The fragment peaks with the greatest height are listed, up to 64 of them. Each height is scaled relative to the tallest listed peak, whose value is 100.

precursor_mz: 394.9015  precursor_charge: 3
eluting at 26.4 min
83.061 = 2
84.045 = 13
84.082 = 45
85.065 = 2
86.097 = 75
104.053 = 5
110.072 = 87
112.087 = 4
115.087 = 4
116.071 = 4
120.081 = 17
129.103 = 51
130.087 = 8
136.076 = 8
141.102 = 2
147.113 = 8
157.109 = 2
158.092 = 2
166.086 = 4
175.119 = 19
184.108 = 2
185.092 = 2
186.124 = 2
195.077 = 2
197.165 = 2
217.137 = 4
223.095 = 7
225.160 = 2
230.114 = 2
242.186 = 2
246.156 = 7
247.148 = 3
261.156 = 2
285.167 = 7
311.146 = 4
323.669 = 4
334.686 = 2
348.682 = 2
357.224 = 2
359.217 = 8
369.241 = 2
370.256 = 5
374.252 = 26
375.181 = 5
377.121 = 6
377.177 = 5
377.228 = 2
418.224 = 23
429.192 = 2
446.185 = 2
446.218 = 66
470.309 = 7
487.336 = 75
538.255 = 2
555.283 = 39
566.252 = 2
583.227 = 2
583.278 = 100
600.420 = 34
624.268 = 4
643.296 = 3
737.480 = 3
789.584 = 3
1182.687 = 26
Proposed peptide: RSMAHILKAR - confident
Calculated mass: 1181.6815 Da; Precursor error: +1.0 ppm; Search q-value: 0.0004; Protein match: Serine/threonine-protein kinase PLK2 (PLK2, Q9NYY3); Taxon: Homo sapiens; Observed mass: 1181.683 Da; Order taken from the database: R1-M3
Assigned peaks: imm K-NH3 84.082; imm L/I 86.097; imm M 104.053; imm H 110.072; imm R-NH3 112.087; y1-H2O 157.109; y1-NH3 158.092; y1 175.119; internal-LK 242.186; y2 246.156; b6 2+ 348.682; y3-NH3 357.224; y6 2+ 369.241; y3 374.252; b3 375.181; a4 418.224; b4-NH3 429.192; b4 446.218; y4-NH3 470.309; y4 487.336; a5 555.283; b5-NH3 566.252; b5 583.278; y5 600.420; y6 737.480; parent 1182.687

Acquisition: The sample derives from Homo sapiens. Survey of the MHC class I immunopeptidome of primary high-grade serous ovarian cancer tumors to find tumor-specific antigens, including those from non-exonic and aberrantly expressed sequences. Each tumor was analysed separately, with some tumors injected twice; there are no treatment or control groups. Conditions of this sample: material: ovarian tumor tissue; clinical group: high-grade serous ovarian carcinoma; extract: MHC class I immunoprecipitated peptides (W6/32). The peptides went into the measurement without being digested by a protease. Acquisition instrument: Q Exactive HF.